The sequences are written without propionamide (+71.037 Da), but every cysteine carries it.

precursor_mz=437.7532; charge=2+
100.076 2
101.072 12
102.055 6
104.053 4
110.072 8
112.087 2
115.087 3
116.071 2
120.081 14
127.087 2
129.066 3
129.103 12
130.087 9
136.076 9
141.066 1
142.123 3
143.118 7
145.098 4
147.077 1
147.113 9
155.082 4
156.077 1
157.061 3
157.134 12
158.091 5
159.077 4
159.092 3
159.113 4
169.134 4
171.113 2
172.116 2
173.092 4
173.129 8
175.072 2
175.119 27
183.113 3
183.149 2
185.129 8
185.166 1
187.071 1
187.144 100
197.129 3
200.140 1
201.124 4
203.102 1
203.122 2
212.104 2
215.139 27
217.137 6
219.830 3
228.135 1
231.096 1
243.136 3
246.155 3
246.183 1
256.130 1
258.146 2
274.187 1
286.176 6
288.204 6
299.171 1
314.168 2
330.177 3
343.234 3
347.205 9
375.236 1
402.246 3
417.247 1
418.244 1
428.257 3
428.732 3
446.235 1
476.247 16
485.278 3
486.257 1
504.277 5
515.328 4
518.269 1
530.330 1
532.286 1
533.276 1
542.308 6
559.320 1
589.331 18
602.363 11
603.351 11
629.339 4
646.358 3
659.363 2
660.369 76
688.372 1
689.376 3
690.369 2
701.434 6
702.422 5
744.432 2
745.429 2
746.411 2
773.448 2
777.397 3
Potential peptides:
1. TLALETAR	0.65
2. TIALETAR	0.35
Leucine and isoleucine cannot be told apart here.
Fragment matches (first sequence):
175.119 y1
246.155 y2
347.205 y3
476.247 y4
589.331 y5
660.369 y6
773.448 y7
215.139 b2
286.176 b3
158.091 y1-NH3
330.177 y3-NH3
197.129 b2-H2O
187.144 a2
145.098 TA-CO internal
155.082 TA-H2O internal
157.134 LA-CO internal
173.092 TA internal
185.129 LA internal
203.102 ET-CO internal
231.096 ET internal
243.136 LE internal
102.055 E immonium
112.087 R-NH3 immonium

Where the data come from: The proteins were cleaved with trypsin. Data acquired on Q Exactive.